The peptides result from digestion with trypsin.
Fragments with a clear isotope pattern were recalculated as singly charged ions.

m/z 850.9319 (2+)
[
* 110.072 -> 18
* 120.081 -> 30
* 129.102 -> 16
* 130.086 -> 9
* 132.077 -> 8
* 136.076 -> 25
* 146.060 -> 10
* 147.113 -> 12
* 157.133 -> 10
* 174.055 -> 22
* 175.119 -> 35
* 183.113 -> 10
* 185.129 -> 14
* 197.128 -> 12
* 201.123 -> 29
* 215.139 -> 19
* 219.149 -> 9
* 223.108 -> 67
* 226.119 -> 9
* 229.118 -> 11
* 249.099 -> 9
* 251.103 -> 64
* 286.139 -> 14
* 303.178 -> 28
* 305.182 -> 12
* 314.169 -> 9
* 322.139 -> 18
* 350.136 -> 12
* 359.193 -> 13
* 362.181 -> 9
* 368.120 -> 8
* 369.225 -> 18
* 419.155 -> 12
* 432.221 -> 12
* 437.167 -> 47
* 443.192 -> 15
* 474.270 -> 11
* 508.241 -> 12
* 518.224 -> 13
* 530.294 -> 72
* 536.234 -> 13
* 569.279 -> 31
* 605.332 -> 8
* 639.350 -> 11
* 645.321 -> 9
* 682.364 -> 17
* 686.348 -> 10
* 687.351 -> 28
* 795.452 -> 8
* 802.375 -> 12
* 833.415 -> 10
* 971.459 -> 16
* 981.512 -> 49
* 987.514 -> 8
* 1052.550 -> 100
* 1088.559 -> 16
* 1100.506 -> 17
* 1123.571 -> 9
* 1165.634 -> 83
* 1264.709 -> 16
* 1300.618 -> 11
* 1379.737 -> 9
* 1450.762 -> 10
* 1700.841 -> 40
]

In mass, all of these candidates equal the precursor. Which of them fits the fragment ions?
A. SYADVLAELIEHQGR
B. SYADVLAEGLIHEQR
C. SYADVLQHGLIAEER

Option B. b and y ions matched: 11 for A, 16 for B and 11 for C.

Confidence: 99%
Fragment assignments: imm. H 110.072, imm. Y 136.076, int LA-CO 157.133, y1+ 175.119, int LA 185.129, a2+ 223.108, b2+ 251.103, int ADV 286.139, y2+ 303.178, int LAE 314.169, b3+ 322.139, int YAD 350.136, b4-H2O+ 419.155, y3+ 432.221, b4+ 437.167, a5+ 508.241, b5-H2O+ 518.224, b5+ 536.234, y4+ 569.279, y5+ 682.364, y6+ 795.452, y8+ 981.512, y9+ 1052.550, y10+ 1165.634, y11+ 1264.709, y12+ 1379.737, y13+ 1450.762